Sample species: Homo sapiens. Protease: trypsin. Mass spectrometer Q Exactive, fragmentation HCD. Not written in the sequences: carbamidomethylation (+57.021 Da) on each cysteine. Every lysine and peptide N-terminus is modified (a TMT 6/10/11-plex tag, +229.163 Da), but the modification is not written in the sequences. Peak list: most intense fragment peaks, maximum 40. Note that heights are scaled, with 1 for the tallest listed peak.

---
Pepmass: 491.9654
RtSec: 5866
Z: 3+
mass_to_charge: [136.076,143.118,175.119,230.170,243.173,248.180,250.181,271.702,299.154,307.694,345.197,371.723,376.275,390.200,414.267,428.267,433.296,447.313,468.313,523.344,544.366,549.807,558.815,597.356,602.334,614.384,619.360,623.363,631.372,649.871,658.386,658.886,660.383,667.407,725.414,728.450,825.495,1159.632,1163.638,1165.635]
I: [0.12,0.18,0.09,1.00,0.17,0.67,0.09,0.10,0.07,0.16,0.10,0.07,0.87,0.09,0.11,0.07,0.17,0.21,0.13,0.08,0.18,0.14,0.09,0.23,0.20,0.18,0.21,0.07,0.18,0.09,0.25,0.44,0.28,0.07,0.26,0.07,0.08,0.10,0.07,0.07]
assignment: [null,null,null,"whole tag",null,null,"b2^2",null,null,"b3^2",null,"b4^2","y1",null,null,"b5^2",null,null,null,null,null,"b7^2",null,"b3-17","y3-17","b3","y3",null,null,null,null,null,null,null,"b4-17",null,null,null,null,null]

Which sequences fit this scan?
IRDQIQDK
Confidence: 0.98

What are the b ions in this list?
b2, b3, b4, b5 and b7.

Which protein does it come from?
Nesprin-1 (SYNE1, Q8NF91), residues 5409 to 5416.